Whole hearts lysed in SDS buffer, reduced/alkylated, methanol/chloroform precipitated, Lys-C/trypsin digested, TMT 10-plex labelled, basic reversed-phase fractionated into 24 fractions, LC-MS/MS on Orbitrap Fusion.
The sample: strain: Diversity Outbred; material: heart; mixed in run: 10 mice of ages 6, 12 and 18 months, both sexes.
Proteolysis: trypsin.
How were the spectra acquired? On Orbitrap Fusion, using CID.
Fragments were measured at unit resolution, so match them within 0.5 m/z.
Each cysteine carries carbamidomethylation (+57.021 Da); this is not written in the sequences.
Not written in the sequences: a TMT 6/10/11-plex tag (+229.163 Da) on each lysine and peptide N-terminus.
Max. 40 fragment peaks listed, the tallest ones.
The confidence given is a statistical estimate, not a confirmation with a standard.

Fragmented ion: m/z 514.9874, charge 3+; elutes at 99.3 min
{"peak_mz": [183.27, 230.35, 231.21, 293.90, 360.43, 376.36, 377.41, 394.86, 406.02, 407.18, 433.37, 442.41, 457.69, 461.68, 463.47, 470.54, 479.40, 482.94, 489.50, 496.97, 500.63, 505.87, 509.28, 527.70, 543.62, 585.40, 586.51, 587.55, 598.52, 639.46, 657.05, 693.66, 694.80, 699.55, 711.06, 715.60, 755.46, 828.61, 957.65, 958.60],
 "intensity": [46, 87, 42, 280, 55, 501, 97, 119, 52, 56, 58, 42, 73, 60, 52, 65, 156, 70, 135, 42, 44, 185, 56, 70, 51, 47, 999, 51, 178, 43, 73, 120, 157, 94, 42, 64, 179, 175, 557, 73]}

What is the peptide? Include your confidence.
LALATEEPIK (99%)

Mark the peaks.
y3++ = 293.90, y1+ = 376.36, y1+ isotope = 377.41, b6-H2O++ = 406.02, b7-H2O++ = 470.54, b7++ = 479.40, y2+ = 489.50, y3+ = 586.51, y3+ isotope = 587.55, b4+ = 598.52, b5+ = 699.55, y4+ = 715.60, b6+ = 828.61, b7+ = 957.65, b7+ isotope = 958.60

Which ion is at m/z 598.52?
m/z 598.52 is identified as b4+, representing the first 4 residues (LALA), charge 1+.